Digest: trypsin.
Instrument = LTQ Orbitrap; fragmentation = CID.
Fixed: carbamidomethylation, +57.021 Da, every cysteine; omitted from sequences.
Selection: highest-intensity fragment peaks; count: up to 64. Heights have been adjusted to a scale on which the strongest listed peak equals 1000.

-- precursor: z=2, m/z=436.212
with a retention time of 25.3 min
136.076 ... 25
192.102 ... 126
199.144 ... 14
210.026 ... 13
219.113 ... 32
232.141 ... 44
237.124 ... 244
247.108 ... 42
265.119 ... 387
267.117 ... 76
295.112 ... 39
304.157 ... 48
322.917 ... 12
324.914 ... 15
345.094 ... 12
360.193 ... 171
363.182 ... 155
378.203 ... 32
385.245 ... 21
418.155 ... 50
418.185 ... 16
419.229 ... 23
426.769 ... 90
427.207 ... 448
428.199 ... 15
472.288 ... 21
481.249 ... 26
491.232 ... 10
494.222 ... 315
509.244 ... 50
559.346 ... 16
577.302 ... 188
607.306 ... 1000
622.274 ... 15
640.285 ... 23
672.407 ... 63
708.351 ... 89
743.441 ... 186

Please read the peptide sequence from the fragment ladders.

With m/z 436.212 and charge 2+, the precursor has a neutral mass of 870.409 Da.

y series read C-terminus first; origin at water plus a proton (19.018):
y2 232.141: +213.123 = a gap that may be G + R, or N + V (this step gives no order)
y3 363.182: +131.041 = M
y4 494.222: +131.040 = M
y5 607.306: +113.084 = L/I
y6 708.351: +101.045 = T
From the last y ion to the intact peptide (MH+): 163.07 = Y

Starting from a proton (1.007), the b series reads from the N-terminus:
b2 265.119: +264.112 = a gap that may be T + Y (this step gives no order)
b3 378.203: +113.084 = L/I
b4 509.244: +131.041 = M
b5 640.285: +131.041 = M
Going from the last b ion to the whole peptide (MH+ minus water): 213.12 = a gap that may be G + R, or N + V (this step gives no order)

These singly charged ions give only part of the sequence: YTLMM(213.123 Da). Read L as L or I.

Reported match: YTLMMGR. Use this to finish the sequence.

Gap 213.123 -> GR (213.123)
Peptide mass: 870.409 Da (calculated).

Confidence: near certain
Explained peaks: 136.076 Y immonium, 232.141 y2, 237.124 a2, 247.108 b2-H2O, 265.119 b2, 304.157 y5++, 360.193 b3-H2O, 363.182 y3, 378.203 b3, 427.207 prec-H2O++, 481.249 a4, 491.232 b4-H2O, 494.222 y4, 509.244 b4, 607.306 y5, 622.274 b5-H2O, 640.285 b5, 708.351 y6